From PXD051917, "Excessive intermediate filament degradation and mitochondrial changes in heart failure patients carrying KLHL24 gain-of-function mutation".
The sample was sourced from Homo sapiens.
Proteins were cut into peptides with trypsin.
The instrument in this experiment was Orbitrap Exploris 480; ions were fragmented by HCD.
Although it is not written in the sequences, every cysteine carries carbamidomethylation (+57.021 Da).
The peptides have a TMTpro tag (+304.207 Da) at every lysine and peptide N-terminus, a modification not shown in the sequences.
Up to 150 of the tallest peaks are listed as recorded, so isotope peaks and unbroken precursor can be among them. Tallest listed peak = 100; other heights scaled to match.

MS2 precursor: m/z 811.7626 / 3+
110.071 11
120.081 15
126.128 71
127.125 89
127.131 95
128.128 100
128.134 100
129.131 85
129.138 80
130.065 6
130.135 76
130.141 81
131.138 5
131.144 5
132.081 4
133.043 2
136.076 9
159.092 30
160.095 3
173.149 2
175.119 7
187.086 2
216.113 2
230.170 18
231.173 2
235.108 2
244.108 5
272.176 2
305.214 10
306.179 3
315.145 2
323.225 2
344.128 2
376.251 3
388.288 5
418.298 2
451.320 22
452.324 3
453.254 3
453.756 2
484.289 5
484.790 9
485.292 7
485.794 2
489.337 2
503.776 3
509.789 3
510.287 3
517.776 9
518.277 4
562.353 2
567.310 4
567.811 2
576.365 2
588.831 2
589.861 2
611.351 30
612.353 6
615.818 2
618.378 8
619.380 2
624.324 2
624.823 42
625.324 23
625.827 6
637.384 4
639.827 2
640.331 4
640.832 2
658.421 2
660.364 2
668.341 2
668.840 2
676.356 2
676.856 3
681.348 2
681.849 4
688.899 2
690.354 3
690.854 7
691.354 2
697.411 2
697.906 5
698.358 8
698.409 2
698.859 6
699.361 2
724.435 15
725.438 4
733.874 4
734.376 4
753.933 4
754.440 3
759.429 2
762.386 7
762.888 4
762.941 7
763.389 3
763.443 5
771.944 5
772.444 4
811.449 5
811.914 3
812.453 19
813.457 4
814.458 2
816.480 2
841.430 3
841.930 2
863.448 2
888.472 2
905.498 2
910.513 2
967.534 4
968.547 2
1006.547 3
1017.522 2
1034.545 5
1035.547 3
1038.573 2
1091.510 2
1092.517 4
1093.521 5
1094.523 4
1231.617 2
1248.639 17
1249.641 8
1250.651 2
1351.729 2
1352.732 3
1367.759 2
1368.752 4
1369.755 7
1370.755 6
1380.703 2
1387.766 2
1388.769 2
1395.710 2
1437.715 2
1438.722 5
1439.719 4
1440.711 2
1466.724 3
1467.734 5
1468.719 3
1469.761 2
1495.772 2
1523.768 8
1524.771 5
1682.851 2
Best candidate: RSEVEEVDFAGWLCK
Confidence: high, 99%
Modifications: only the fixed ones | Mass error: +0.2 ppm | Backbone bonds with an ion: 10 of 14 | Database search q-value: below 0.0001 | Organism: Homo sapiens | Neutral mass: 2432.266 Da
Ion assignments:
451.320: y1
611.351: y2
306.179: y2++
724.435: y3
910.513: y4
967.534: y5
1038.573: y6
905.498: b5
453.254: b5++
1034.545: b6
517.776: b6++
567.310: b7++
1248.639: b8
624.823: b8++
1395.710: b9
698.358: b9++
733.874: b10++
1523.768: b11
762.386: b11++
660.364: b3-NH3
759.429: b4-NH3
888.472: b5-NH3
1017.522: b6-NH3
1231.617: b8-NH3
615.818: b8-H2O++
1006.547: a6
1495.772: a11
216.113: internal GW-CO
244.108: internal GW
315.145: internal AGW
120.081: immonium F
133.043: immonium C(cam)
159.092: immonium W
305.214: intact tag
126.128: reporter ion
127.125: reporter ion
127.131: reporter ion
128.128: reporter ion
128.134: reporter ion
129.131: reporter ion
129.138: reporter ion
130.135: reporter ion
130.141: reporter ion
131.138: reporter ion
131.144: reporter ion
160.095: immonium W 13C
452.324: y1 13C
453.756: b5++ 13C
518.277: b6++ 13C
567.811: b7++ 13C
612.353: y2 13C
625.324: b8++ 13C
625.827: b8++ 13C2
698.859: b9++ 13C
699.361: b9++ 13C2
725.438: y3 13C
734.376: b10++ 13C
762.888: b11++ 13C
763.389: b11++ 13C2
1035.547: b6 13C
1249.641: b8 13C
1250.651: b8 13C2
1524.771: b11 13C